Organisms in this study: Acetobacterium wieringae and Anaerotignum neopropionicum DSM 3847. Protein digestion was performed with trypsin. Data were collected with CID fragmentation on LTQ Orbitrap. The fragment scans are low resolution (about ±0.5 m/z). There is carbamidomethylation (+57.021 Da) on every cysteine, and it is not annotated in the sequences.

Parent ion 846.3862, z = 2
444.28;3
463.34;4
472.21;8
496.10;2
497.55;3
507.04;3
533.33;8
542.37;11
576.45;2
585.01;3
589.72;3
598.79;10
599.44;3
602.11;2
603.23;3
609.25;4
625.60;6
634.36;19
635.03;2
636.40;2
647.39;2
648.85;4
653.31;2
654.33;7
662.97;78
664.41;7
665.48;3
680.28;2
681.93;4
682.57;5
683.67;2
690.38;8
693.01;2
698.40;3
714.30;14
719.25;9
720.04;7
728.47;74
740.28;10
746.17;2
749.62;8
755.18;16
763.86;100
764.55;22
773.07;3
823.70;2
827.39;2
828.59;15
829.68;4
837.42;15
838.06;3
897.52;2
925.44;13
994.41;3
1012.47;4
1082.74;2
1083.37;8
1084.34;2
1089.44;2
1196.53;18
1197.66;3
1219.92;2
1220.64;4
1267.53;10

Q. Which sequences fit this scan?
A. {"AREDMHNASALAGMAF": "99%"}

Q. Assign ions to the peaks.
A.
444.28: a4
472.21: b4
542.37: b10²⁺
598.79: b11²⁺
603.23: b5
609.25: y6
634.36: b12²⁺
662.97: b13²⁺
680.28: y7
728.47: b14²⁺
740.28: b6
763.86: b15²⁺
837.42: prec-H2O²⁺
925.44: b8
994.41: b9-H2O
1012.47: b9
1083.37: b10
1084.34: b10 M+1
1196.53: b11
1197.66: b11 M+1
1220.64: y12
1267.53: b12

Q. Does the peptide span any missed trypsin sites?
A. 1, after R2.

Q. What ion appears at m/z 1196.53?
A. It is b11 at m/z 1196.53: the first 11 residues (AREDMHNASAL), charge 1+.

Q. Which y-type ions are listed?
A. y6, y7 and y12.